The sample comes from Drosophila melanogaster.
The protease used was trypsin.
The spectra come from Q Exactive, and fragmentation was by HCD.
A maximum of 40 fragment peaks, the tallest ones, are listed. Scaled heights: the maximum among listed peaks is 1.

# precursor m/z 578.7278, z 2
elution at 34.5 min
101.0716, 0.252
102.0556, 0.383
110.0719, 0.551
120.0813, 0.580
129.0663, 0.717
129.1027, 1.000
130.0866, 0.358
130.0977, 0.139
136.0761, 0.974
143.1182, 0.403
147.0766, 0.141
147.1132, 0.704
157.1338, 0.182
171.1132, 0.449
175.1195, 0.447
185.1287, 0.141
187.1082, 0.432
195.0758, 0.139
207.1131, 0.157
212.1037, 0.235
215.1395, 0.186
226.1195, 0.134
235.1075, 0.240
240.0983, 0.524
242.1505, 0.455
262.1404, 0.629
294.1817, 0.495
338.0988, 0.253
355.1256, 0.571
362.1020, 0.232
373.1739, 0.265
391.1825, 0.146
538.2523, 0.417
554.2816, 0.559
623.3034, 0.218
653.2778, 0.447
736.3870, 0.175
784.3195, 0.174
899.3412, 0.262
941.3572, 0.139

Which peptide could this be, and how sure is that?
EQDMDFEDK
Confidence: 0.99
Other contenders: none found

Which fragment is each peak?
m/z 101.07: Imm-Q
m/z 102.06: a1
m/z 120.08: Imm-F
m/z 129.10: y1-H2O
m/z 130.09: y1-NH3
m/z 147.11: y1
m/z 240.10: b2-H2O
m/z 262.14: y2
m/z 355.13: b3-H2O
m/z 362.10: int. DMD
m/z 373.17: y3-H2O
m/z 391.18: y3
m/z 538.25: y4
m/z 653.28: y5
m/z 784.32: y6
m/z 899.34: y7

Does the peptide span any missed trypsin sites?
None.

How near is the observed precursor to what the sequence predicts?
The m/z should be 578.7268 in theory, so the error is +1.8 ppm.